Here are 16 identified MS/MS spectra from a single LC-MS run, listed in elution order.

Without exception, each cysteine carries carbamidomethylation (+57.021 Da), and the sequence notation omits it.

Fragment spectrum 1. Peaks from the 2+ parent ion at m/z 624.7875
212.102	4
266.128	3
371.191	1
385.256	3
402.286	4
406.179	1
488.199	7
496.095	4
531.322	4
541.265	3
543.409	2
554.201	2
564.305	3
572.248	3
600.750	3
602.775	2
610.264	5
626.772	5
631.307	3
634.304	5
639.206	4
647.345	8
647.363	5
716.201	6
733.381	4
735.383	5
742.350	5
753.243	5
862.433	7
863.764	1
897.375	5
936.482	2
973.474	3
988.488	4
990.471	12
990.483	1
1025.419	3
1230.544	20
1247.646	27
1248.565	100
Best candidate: [Acetyl]-SEQESDEVKR, 0.90
Formula: C49H81N15O23
Backbone bonds with an ion: 5 of 9
Matched peaks: 385.256 y(3)-NH3; 402.286 y(3); 531.322 y(4); 733.381 y(6); 862.433 y(7); 973.474 y(8)-NH3; 990.483 y(8); 1248.565 precursor

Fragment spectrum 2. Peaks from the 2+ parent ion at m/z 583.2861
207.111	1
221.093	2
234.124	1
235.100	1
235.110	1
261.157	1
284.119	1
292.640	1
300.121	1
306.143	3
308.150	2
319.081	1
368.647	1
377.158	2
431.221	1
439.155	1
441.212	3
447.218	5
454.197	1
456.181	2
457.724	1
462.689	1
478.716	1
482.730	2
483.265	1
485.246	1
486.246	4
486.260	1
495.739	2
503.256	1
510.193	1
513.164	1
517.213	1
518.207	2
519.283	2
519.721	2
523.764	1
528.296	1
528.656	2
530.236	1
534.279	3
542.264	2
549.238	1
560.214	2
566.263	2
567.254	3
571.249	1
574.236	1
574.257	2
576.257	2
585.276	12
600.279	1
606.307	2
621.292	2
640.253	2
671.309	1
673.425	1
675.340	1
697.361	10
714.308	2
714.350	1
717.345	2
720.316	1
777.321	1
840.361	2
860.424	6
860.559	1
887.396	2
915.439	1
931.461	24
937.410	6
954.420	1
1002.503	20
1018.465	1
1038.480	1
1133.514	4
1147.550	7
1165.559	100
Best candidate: YAAYLHGENK, 0.99
Formula: C53H76N14O16
Backbone bonds with an ion: 7 of 9
Matched peaks: 207.111 a(2); 235.110 b(2); 261.157 y(2); 292.640 y(5)^2; 306.143 b(3); 447.218 y(4); 457.724 y(8)-NH3^2; 485.246 int. AYLH; 566.263 y(5)-H2O; 567.254 y(5)-NH3; 697.361 y(6); 860.424 y(7); 887.396 b(8)-H2O; 931.461 y(8); 1002.503 y(9); 1165.559 precursor

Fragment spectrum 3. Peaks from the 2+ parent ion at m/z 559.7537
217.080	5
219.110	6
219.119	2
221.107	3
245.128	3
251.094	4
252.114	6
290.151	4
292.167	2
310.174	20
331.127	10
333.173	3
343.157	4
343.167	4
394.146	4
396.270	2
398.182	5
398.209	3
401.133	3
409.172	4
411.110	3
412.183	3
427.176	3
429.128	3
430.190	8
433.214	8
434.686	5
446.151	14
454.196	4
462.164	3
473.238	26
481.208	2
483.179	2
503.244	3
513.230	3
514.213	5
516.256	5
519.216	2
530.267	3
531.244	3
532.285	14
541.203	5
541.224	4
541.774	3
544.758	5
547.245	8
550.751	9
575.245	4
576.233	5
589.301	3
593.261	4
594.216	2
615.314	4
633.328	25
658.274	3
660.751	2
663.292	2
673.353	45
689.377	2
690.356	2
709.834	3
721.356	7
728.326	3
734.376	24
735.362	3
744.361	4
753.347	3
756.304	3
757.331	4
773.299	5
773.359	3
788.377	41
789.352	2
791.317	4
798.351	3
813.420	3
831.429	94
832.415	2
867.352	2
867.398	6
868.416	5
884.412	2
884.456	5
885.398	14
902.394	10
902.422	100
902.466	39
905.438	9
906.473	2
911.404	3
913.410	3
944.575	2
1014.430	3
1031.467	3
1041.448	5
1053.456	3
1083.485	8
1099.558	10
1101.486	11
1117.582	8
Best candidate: SENDLSYYK, 0.99
Formula: C49H71N11O19
Backbone bonds with an ion: 6 of 8
Matched peaks: 217.080 b(2); 292.167 y(2)-H2O; 310.174 y(2); 331.127 b(3); 429.128 b(4)-NH3; 430.190 int. NDLS; 446.151 b(4); 473.238 y(3); 541.224 b(5)-H2O; 550.751 precursor-H2O^2; 673.353 y(5); 788.377 y(6); 791.317 b(7)-H2O; 884.412 y(7)-H2O; 885.398 y(7)-NH3; 902.422 y(7); 1014.430 y(8)-NH3; 1031.467 y(8)

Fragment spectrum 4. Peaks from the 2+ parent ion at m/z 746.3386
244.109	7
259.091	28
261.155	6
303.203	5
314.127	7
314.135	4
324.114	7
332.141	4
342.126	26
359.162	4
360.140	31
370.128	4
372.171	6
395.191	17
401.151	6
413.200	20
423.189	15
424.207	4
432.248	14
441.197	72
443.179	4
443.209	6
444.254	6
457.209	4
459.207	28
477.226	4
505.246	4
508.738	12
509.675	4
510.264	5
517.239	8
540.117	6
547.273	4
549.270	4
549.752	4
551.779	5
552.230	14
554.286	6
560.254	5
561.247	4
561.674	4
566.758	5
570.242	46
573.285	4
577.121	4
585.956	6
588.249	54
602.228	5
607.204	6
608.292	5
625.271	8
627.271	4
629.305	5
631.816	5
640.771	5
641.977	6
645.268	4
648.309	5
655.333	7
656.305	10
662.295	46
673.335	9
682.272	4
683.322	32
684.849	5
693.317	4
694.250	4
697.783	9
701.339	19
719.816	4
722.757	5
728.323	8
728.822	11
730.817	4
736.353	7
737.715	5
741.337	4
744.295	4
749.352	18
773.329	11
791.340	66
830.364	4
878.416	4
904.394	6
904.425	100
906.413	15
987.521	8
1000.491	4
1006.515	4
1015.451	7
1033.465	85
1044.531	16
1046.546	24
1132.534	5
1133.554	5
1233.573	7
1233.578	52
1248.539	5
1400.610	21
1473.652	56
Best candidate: EETVELEDDEGVK, 0.99
Formula: C61H98N14O29
Backbone bonds with an ion: 9 of 12
Matched peaks: 259.091 b(2); 303.203 y(3); 332.141 a(3); 342.126 b(3)-H2O; 360.140 b(3); 432.248 y(4); 441.197 b(4)-H2O; 459.207 b(4); 517.239 y(9)^2; 547.273 y(5); 560.254 a(5); 570.242 b(5)-H2O; 588.249 b(5); 608.292 y(11)-H2O^2; 645.268 y(6)-NH3; 662.295 y(6); 673.335 a(6); 683.322 b(6)-H2O; 701.339 b(6); 773.329 y(7)-H2O; 791.340 y(7); 830.364 b(7); 904.425 y(8); 1015.451 y(9)-H2O; 1033.465 y(9); 1132.534 y(10); 1233.578 y(11)

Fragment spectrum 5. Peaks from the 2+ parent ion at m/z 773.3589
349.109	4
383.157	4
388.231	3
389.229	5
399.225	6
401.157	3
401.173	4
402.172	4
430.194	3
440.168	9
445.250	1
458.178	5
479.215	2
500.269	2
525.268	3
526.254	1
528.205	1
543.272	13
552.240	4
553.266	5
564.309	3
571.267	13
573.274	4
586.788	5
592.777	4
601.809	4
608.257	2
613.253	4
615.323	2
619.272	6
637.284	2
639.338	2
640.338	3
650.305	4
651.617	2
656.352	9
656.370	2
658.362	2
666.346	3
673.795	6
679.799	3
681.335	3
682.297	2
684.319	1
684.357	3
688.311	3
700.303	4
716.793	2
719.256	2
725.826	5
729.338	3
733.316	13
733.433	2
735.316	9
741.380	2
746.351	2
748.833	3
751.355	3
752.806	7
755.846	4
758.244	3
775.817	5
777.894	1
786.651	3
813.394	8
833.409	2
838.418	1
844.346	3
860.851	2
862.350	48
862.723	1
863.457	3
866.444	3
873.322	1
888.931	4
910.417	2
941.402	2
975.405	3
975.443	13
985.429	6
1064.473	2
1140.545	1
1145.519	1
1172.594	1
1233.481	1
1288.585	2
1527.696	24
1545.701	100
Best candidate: LGDDGLIENNNTDR, 0.90
Formula: C61H100N20O27
Backbone bonds with an ion: 7 of 13
Matched peaks: 383.157 b(4)-H2O; 401.173 b(4); 440.168 b(5)-H2O; 458.178 b(5); 479.215 y(8)-H2O^2; 543.272 a(6); 553.266 b(6)-H2O; 571.267 b(6); 573.274 y(10)^2; 619.272 y(5); 656.352 a(7); 666.346 b(7)-H2O; 679.799 y(12)-NH3^2; 684.357 b(7); 688.311 y(12)^2; 733.316 y(6); 813.394 b(8); 844.346 y(7)-H2O; 862.350 y(7); 910.417 b(9)-NH3; 975.443 y(8); 1545.701 precursor

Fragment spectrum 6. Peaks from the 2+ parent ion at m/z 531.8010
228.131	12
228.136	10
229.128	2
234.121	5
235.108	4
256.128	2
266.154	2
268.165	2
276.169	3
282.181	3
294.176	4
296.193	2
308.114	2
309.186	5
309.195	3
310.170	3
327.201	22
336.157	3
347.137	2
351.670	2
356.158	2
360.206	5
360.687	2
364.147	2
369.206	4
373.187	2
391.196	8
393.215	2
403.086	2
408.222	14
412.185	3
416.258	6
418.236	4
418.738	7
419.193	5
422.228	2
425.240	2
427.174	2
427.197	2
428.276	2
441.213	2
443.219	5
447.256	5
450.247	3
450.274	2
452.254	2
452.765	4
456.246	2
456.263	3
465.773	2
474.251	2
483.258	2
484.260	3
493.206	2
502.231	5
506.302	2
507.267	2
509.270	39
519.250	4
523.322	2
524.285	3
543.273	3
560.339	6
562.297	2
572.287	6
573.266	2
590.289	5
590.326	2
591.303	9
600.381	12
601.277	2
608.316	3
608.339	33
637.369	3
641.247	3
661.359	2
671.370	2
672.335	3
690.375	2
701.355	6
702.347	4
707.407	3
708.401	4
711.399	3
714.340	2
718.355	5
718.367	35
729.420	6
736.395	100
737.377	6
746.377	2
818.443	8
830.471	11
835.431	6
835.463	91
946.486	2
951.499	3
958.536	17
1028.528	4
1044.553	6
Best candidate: NLVQVTNFK, 0.99
Formula: C48H79N13O14
Backbone bonds with an ion: 5 of 8
Matched peaks: 228.131 int. VQ; 228.136 b(2); 276.169 y(2)-H2O; 327.201 b(3); 391.196 y(3)-NH3; 408.222 y(3); 418.236 y(7)^2; 443.219 int. QVTN; 465.773 y(8)-H2O^2; 509.270 y(4); 590.326 y(5)-H2O; 608.339 y(5); 637.369 b(6)-H2O; 736.395 y(6); 818.443 y(7)-NH3; 835.463 y(7)
Probably co-isolated: AYTEALAGLR/2 at m/z 532.79, with 235.108 b(2); 416.258 y(4); 600.381 y(6); 729.420 y(7); 830.471 y(8)

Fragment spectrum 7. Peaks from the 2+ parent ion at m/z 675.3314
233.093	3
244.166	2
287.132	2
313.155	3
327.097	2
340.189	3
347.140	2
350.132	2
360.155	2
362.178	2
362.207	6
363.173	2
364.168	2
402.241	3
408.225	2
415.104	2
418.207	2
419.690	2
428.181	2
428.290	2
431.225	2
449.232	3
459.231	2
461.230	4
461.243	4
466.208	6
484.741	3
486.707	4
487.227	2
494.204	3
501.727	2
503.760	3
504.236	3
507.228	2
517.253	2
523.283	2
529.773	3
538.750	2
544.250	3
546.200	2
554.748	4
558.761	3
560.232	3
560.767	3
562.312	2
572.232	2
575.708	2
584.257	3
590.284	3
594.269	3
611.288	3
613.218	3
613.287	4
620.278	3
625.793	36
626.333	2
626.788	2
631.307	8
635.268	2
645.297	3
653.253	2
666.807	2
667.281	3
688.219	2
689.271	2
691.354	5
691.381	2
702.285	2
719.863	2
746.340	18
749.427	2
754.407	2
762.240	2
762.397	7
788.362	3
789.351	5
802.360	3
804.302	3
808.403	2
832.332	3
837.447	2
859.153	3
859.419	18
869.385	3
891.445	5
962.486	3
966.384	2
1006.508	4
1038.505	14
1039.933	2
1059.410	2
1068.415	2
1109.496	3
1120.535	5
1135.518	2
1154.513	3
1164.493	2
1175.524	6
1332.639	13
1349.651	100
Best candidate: VPDFEAEISTNK, 0.99
Formula: C59H92N14O22
Backbone bonds with an ion: 8 of 11
Matched peaks: 362.207 y(3); 431.225 y(4)-H2O; 449.232 y(4); 459.231 b(4); 562.312 y(5); 625.793 y(11)^2; 666.807 precursor-NH3^2; 691.354 y(6); 762.397 y(7); 788.362 b(7); 891.445 y(8); 1038.505 y(9); 1135.518 y(10)-H2O; 1349.651 precursor

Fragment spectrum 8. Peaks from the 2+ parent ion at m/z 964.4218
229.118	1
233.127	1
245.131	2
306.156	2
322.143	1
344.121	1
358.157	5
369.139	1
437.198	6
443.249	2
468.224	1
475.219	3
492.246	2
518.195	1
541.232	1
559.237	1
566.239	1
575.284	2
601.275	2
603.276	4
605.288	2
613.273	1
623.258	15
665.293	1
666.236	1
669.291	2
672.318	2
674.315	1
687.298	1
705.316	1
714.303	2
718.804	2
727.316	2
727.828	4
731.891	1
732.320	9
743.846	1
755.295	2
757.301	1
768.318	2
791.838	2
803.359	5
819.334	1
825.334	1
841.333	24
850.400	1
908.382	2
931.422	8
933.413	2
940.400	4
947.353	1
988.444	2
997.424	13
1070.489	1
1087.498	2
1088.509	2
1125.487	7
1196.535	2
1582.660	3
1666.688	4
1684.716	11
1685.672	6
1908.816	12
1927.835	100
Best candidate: IMTEQEAQGVSMGEMMR, 0.99
Formula: C76H130N22O28S4
Backbone bonds with an ion: 13 of 16
Matched peaks: 245.131 b(2); 306.156 y(2); 437.198 y(3); 475.219 b(4); 566.239 y(4); 575.284 a(5); 603.276 b(5); 623.258 y(5); 714.303 b(6)-H2O; 718.804 y(13)-NH3^2; 727.316 y(13)^2; 732.320 b(6); 791.838 y(14)^2; 803.359 b(7); 841.333 y(7); 931.422 b(8); 940.400 y(8); 988.444 b(9); 997.424 y(9); 1070.489 b(10)-NH3; 1087.498 b(10); 1088.509 b(10) 13C; 1125.487 y(10); 1196.535 y(11); 1582.660 y(14); 1666.688 y(15)-NH3; 1927.835 precursor

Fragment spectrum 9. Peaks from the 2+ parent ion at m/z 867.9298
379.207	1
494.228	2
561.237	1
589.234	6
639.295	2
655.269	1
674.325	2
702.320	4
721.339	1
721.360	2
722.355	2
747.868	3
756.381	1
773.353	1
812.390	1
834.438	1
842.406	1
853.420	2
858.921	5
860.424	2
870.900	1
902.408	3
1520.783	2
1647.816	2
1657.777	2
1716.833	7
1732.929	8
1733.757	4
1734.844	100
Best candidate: SHSNYLAQINIDMTK, 0.90
Formula: C74H119N21O25S
Backbone bonds with an ion: 8 of 14
Matched peaks: 379.207 y(3); 494.228 y(4); 589.234 b(5); 674.325 a(6); 702.320 b(6); 721.360 y(6); 773.353 b(7); 834.438 y(7); 858.921 precursor-H2O^2; 1647.816 y(14); 1734.844 precursor

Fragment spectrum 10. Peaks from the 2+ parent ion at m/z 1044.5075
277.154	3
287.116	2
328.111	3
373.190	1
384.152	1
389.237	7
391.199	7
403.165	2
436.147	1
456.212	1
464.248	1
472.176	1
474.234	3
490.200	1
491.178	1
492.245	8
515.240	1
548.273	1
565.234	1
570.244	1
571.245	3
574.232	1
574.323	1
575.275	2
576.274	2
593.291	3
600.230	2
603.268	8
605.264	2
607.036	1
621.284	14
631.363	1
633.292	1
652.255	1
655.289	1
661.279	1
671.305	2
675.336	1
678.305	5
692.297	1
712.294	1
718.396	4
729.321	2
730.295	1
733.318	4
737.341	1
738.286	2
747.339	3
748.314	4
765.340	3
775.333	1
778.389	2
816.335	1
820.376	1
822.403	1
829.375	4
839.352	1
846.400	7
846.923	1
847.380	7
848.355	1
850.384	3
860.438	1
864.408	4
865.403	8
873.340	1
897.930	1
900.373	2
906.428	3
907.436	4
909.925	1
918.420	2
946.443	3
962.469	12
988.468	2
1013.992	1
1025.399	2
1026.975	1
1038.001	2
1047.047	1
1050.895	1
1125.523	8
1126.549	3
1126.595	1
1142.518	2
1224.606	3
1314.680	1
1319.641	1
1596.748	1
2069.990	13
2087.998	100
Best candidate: IYNTEGSVVYEDSLELEK, 0.99
Formula: C92H142N20O35
Backbone bonds with an ion: 12 of 17
Matched peaks: 277.154 b(2); 373.190 b(3)-H2O; 389.237 y(3); 391.199 b(3); 464.248 a(4); 474.234 b(4)-H2O; 492.245 b(4); 593.291 a(5); 603.268 b(5)-H2O; 621.284 b(5); 631.363 y(5); 661.279 b(6)-NH3; 678.305 b(6); 718.396 y(6); 737.341 a(7); 747.339 b(7)-H2O; 748.314 b(7)-NH3; 765.340 b(7); 846.400 b(8)-H2O; 847.380 b(8)-NH3; 864.408 b(8); 897.930 y(16)-NH3^2; 906.428 y(16)^2; 946.443 b(9)-NH3; 962.469 y(8); 1125.523 y(9); 1126.549 b(10); 1224.606 y(10); 1596.748 y(14); 2087.998 precursor

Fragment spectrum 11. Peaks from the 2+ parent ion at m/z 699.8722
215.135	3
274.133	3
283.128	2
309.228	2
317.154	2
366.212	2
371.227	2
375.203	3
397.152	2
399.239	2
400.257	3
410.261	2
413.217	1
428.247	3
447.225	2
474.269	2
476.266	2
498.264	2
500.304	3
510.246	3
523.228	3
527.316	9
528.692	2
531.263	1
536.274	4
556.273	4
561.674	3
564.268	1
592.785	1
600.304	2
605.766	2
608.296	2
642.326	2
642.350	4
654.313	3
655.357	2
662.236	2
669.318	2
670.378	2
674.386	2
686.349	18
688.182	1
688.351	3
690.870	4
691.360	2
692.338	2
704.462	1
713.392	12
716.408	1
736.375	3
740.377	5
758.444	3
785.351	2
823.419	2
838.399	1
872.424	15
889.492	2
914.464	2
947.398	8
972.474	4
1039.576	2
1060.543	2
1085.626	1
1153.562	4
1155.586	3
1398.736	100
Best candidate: KADIVWPDLDAR, 0.90
Formula: C63H99N17O19
Backbone bonds with an ion: 5 of 11
Matched peaks: 399.239 int. IVW; 400.257 a(4); 428.247 b(4); 474.269 y(4); 527.316 b(5); 600.304 y(10)^2; 669.318 y(6)-NH3; 686.349 y(6); 690.870 precursor-H2O^2; 691.360 precursor-NH3^2; 713.392 b(6); 872.424 y(7); 1398.736 precursor

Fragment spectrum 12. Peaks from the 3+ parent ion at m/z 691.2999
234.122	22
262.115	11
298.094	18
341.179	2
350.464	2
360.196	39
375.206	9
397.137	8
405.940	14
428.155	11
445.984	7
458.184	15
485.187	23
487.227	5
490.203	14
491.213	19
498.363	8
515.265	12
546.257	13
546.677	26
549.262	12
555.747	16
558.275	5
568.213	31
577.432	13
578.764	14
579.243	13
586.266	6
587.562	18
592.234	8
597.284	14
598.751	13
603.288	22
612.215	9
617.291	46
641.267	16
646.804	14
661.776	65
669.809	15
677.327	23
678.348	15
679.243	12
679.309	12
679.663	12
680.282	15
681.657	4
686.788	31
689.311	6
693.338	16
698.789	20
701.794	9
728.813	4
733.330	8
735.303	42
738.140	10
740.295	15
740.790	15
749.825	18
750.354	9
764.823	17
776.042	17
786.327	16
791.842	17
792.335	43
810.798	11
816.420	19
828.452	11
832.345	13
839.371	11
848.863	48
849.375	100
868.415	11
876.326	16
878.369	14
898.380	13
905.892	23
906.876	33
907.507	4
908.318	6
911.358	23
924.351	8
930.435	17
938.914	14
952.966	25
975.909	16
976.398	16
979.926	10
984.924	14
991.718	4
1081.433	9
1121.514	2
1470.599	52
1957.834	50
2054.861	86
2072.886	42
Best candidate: NFNNLFCHFTCAADQGR, 0.99
Formula: C88H126N28O27S2
Backbone bonds with an ion: 10 of 16
Matched peaks: 234.122 a(2); 262.115 b(2); 360.196 y(3); 490.203 b(4); 546.257 y(5); 586.266 b(5)-NH3; 592.234 int. FCHF; 603.288 b(5); 617.291 y(6); 661.776 y(11)^2; 733.330 b(6)-NH3; 735.303 y(12)^2; 750.354 b(6); 791.842 y(13)^2; 848.863 y(14)^2; 878.369 y(8); 905.892 y(15)^2; 1957.834 y(16)

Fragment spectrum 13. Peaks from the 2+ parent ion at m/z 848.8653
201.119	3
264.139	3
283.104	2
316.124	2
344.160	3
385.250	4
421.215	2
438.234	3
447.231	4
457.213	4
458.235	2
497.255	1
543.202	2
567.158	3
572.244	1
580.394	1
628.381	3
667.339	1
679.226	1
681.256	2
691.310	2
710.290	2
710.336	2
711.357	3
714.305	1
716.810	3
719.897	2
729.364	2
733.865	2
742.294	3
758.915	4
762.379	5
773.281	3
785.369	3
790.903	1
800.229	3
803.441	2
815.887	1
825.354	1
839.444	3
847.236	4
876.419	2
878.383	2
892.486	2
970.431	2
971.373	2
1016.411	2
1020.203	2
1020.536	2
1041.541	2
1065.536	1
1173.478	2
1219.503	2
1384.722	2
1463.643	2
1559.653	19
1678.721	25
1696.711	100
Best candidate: HPLMDDYDWYWR, 0.90
Formula: C80H101N19O21S
Backbone bonds with an ion: 4 of 11
Matched peaks: 710.336 y(4); 825.354 y(5); 970.431 y(6)-H2O; 1173.478 b(9); 1559.653 y(11); 1696.711 precursor

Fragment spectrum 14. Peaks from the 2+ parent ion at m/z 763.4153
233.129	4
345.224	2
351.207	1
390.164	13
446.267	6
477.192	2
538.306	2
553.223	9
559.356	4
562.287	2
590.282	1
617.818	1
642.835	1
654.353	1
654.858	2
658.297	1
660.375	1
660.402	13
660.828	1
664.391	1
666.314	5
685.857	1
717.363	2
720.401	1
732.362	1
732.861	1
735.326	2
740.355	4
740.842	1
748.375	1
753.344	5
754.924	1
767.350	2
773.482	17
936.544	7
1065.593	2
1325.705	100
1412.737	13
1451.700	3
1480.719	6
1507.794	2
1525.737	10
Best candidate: LSPYEYLTITAVR, 0.99
Formula: C71H112N16O21
Backbone bonds with an ion: 9 of 12
Matched peaks: 345.224 y(3); 390.164 int. PYE; 446.267 y(4); 559.356 y(5); 562.287 a(5); 590.282 b(5); 654.353 y(11)-H2O^2; 660.402 y(6); 666.314 int. PYEYL; 735.326 b(6)-H2O; 753.344 b(6); 773.482 y(7); 936.544 y(8); 1065.593 y(9); 1325.705 y(11); 1412.737 y(12)

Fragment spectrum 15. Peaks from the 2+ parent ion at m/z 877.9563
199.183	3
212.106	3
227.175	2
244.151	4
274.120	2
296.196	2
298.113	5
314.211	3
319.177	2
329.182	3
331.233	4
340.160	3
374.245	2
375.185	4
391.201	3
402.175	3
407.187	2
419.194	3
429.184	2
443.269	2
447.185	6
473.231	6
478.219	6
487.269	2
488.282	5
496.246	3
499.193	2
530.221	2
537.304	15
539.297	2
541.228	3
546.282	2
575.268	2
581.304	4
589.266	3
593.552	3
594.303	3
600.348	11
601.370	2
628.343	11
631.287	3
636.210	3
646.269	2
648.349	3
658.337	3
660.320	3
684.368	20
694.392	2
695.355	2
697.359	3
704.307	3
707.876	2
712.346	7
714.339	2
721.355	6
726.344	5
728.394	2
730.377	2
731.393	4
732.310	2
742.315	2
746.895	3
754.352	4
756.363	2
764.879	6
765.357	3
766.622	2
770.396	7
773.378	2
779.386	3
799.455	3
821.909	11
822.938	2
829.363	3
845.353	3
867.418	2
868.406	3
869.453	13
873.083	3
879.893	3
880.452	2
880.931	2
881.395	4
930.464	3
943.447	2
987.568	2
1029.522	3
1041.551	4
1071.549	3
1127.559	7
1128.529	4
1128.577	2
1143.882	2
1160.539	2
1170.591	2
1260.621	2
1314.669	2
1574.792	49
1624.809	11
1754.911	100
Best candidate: ILSQWSDQIFYLNK, 0.90
Formula: C83H123N19O23
Backbone bonds with an ion: 6 of 13
Matched peaks: 199.183 a(2); 227.175 b(2); 296.196 b(3)-H2O; 314.211 b(3); 329.182 int. LSQ; 374.245 y(3); 391.201 int. YLN; 402.175 int. SQW; 537.304 y(4); 600.348 a(5); 628.343 b(5); 684.368 y(5); 697.359 b(6)-H2O; 712.346 y(11)-H2O^2; 721.355 y(11)^2; 756.363 y(12)-NH3^2; 764.879 y(12)^2; 869.453 precursor-NH3^2; 1071.549 b(9); 1127.559 y(9); 1624.809 y(13)-NH3; 1754.911 precursor

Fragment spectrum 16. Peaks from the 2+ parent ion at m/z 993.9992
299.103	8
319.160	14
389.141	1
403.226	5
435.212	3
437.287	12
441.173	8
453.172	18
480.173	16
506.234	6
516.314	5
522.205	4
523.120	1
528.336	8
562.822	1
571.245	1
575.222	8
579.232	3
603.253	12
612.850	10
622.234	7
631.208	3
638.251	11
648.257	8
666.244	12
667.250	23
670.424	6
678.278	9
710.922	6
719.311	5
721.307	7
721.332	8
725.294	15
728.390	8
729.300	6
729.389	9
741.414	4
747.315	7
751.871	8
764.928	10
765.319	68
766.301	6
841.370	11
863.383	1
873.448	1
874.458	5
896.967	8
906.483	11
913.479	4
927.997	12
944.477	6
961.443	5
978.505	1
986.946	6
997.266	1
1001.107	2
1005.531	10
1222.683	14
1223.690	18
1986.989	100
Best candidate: GSDGYWVPVLANPDIVER, 0.90
Formula: C90H135N23O28
Backbone bonds with an ion: 8 of 17
Matched peaks: 299.103 b(4)-H2O; 403.226 y(3); 480.173 b(5); 516.314 y(4); 666.244 b(6); 728.390 y(6); 747.315 b(7)-H2O; 765.319 b(7); 913.479 y(8); 961.443 b(9); 1222.683 y(11); 1223.690 y(11) 13C; 1986.989 precursor

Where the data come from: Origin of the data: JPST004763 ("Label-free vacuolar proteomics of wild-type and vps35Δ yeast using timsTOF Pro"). Species of origin: Saccharomyces cerevisiae. Sample conditions: strain: BY4741; material: isolated vacuoles; genotype: vps35 deletion; time: stationary phase. The protease used was trypsin. The mass spectrometer was timsTOF Pro.